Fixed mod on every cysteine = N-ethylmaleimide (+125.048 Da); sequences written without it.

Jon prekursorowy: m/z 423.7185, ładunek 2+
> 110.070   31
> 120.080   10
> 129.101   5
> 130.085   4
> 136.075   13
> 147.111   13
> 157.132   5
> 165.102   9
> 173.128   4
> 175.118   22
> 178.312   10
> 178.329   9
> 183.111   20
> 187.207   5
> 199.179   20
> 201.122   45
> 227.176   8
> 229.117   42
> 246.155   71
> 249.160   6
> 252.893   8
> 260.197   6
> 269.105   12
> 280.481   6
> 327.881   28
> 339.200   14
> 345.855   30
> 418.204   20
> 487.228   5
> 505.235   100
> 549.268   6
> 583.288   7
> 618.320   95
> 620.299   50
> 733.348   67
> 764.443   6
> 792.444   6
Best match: LDISGDAR [99%]
Modifications: none
Molecular formula: C34H59N11O14
Mass error: -2.2 ppm
Explained intensity: 57%
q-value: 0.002
Labelled peaks: 175.118 is y1, 246.155 is y2, 418.204 is y4, 505.235 is y5, 618.320 is y6, 733.348 is y7, 229.117 is b2, 487.228 is y5-H2O, 201.122 is a2

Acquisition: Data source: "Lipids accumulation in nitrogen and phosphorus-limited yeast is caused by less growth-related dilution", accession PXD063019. The study covers Yarrowia lipolytica and Rhodotorula toruloides. The study tests whether lipid accumulation in nitrogen- or phosphorus-limited oleaginous yeasts comes from higher lipid biosynthetic flux or from less dilution by growth, using 13C-glucose tracing and quantitative proteomics in Rhodotorula toruloides and Yarrowia lipolytica. These runs are label-free, absolute-quantification proteomics of R. toruloides lysate spiked with the UPS2 standard and fractionated by reverse-phase HPLC. Conditions of this sample: strain: IFO0880; material: cells; method: label-free data-dependent acquisition, Orbitrap Fusion Lumos. The protease here was trypsin. The technique used to fragment the peptides was HCD.